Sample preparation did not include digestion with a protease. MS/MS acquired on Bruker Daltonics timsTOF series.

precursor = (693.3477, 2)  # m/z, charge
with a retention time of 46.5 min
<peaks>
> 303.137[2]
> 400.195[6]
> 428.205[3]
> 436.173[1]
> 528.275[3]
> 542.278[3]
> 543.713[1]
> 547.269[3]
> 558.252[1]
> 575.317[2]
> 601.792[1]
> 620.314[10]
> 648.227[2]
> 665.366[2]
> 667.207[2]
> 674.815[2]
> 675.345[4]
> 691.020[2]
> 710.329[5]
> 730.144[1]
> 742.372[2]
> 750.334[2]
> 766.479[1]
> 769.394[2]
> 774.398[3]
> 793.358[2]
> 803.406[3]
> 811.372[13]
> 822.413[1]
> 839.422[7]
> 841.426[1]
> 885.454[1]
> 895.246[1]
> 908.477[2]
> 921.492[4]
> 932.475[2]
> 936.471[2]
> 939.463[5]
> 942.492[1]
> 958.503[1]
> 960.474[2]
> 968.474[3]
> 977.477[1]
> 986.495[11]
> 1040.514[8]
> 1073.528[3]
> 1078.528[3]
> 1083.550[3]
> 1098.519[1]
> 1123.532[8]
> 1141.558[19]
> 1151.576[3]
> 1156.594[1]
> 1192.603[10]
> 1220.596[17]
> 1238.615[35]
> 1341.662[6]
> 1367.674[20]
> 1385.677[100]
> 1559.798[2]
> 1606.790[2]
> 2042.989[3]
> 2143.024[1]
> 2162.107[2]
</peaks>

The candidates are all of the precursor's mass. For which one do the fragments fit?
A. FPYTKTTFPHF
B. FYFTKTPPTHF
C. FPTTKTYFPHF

C.

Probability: 99%
Fragment matches:
- y(2), 303.14
- y(3), 400.20
- b(9)²⁺, 542.28
- y(4), 547.27
- b(5), 575.32
- b(10)-H2O²⁺, 601.79
- y(5), 710.33
- y(6)-H2O, 793.36
- y(6), 811.37
- b(7)-NH3, 822.41
- b(7), 839.42
- y(7), 939.46
- a(8), 958.50
- b(8)-H2O, 968.47
- b(8), 986.50
- y(8), 1040.51
- b(9), 1083.55
- y(9)-H2O, 1123.53
- y(9), 1141.56
- a(10), 1192.60
- b(10), 1220.60
- y(10), 1238.62
- p, 1385.68